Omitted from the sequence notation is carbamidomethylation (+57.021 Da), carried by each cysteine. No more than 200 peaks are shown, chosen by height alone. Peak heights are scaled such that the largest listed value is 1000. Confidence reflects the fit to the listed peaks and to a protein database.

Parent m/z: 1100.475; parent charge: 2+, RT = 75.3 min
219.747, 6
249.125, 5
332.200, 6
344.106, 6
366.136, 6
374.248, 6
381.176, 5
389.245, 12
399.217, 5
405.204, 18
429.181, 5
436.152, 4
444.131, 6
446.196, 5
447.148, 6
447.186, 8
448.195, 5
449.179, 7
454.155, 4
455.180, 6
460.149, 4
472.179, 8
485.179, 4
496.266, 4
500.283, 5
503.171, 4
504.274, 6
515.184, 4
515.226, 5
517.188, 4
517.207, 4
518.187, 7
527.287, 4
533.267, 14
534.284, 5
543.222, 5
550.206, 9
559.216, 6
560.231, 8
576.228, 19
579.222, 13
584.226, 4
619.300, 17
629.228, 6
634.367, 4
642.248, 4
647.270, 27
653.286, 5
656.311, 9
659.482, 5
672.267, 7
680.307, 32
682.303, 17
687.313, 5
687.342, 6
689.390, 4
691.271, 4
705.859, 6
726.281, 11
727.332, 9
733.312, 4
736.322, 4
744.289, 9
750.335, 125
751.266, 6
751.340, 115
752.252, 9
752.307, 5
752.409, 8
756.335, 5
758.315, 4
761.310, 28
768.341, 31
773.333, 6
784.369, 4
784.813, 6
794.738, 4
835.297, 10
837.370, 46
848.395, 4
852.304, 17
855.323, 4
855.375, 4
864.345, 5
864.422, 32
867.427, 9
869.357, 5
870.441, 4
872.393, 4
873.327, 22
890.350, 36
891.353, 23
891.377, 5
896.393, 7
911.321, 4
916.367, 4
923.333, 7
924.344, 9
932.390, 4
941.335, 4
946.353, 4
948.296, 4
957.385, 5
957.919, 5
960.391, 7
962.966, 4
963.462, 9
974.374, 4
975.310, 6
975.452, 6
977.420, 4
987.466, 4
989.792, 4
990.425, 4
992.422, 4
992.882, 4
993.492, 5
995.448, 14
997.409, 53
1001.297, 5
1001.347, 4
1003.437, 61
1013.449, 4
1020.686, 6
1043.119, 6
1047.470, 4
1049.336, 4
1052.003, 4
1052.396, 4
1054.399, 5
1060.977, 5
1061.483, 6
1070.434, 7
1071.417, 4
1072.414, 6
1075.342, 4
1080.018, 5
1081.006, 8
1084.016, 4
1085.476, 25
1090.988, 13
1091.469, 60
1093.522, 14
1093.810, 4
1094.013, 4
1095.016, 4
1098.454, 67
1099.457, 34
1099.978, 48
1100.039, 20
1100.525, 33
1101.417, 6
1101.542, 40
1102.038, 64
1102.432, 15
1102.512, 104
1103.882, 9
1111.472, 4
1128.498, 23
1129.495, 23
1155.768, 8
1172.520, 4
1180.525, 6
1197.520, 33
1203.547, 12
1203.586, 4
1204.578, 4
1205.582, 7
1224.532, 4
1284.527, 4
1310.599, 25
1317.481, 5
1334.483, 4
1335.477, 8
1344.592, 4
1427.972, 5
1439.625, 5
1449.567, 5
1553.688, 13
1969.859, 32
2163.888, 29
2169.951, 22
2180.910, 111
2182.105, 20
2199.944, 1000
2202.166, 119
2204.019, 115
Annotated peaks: 389.25 y3 +TLR, 504.27 y4 +D, 619.30 y5 +D, 750.34 y6 +M, 837.37 y7 +S, 997.41 y8 +C, 1098.45 y9 +T, 1197.52 y10 +V, 1310.60 y11 +L, 1439.63 y12 +E, 1553.69 y13 +N, 1969.86 y17, 447.19 b4, 576.23 b5 +E, 647.27 b6 +A, 761.31 b7 +N, 890.35 b8 +E, 1003.44 b9 +L, 1102.51 b10 +V, 1203.55 b11 +T, 733.31 y6-NH3, 768.34 y13-H2O 2+, 429.18 b4-H2O, 744.29 b7-NH3, 873.33 b8-NH3, 1085.48 b10-NH3, 1091.47 precursor-H2O 2+, 2199.94 precursor, 751.34 y6 M+1, 891.35 b8 M+1, 1099.46 y9 M+1
Interpretation: MVTDEANELVTCSMDDTLR
Estimated confidence: almost certain
Other possibilities: -
Modifications: only the fixed ones | Formula: C87H146N24O36S3 | Calculated mass: 2198.9494 Da | Cleavages seen: 14 of 18 | Source protein: WD repeat domain 1 (wdr1, A0A8C9YCL2)

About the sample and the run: The study characterises the proteome of rainbow trout coelomic fluid and looks for proteins that explain why salmonid eggs stay viable after ovulation. Coelomic fluid from three salmonid species was compared with ovarian fluid from non-salmonid fishes. Rainbow trout coelomic fluid was also fractionated by gel filtration and anion exchange, and the fractions that preserved egg viability were analysed. Peptides were produced with trypsin as the protease. The mass spectrometer was timsTOF Pro.